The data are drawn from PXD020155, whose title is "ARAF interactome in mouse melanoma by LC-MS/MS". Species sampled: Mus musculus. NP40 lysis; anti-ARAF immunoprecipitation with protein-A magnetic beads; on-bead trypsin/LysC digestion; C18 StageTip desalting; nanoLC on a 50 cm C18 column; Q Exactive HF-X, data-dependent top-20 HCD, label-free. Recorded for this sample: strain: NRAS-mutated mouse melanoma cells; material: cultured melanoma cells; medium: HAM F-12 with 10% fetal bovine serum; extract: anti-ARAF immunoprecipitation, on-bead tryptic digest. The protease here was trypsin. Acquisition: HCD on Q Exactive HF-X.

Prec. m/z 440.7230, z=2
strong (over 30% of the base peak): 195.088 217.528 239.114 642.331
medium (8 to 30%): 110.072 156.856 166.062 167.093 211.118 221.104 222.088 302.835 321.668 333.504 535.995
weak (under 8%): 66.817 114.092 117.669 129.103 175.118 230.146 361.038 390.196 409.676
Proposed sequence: THPQQGGR - fairly confident
Modified residues: none
Elemental formula: C35H57N15O12
Precursor mass error: +0.4 ppm
Explained intensity: 50%
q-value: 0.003
Source protein: Coiled-coil domain-containing protein 9 (Ccdc9, Q8VC31)
Location: 94-101
Observed mass: 879.431 Da
Explained peaks:
ion	m/z
y1	175.12
y6	642.33
y6^2	321.67
y7^2	390.20
b2	239.11
b2-18	221.10
a2	211.12
imm(H)	110.07